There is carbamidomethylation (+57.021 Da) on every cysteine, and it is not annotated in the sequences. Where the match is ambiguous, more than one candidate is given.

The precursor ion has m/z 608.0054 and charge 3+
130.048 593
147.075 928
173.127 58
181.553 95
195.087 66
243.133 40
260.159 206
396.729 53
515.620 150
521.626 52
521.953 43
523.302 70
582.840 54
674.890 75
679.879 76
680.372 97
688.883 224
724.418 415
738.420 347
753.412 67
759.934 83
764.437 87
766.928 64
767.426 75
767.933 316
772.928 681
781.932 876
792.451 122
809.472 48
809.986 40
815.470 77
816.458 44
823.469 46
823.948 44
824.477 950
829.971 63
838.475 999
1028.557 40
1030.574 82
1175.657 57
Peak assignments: 130.048 is y1-NH3, 147.075 is y1, 195.087 is b2, 243.133 is y2-NH3, 260.159 is y2, 396.729 is b7^2, 523.302 is b9^2, 679.879 is b12-H2O^2, 680.372 is b12-NH3^2, 688.883 is b12^2, 738.420 is b13^2, 772.928 is b14-H2O^2, 781.932 is b14^2, 792.451 is b7, 829.971 is b15-NH3^2, 838.475 is b15^2, 1030.574 is y9, 1175.657 is b10-NH3
Sequence: GHRQLSLPRFPSVSLQ
P(correct): 90%
Chemical formula: C81H132N26O22; Error: -3.6 ppm; Explained intensity: 66%; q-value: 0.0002; From protein: Proline-rich protein 4 (PRR4, Q16378); Residues: 98-113; Organism: Homo sapiens; Neutral mass: 1820.994 Da; Order not shown by the fragments: G1-H2, R3-L7, P8-R9, F10-S12

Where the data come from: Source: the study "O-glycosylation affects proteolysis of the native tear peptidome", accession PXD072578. The material is from Homo sapiens. Recorded for this sample: material: tear fluid; extract: endogenous peptides (10 kDa filtrate). The experiment did not involve protease digestion of the sample. Precursors were fragmented using HCD; instrument: Orbitrap Eclipse.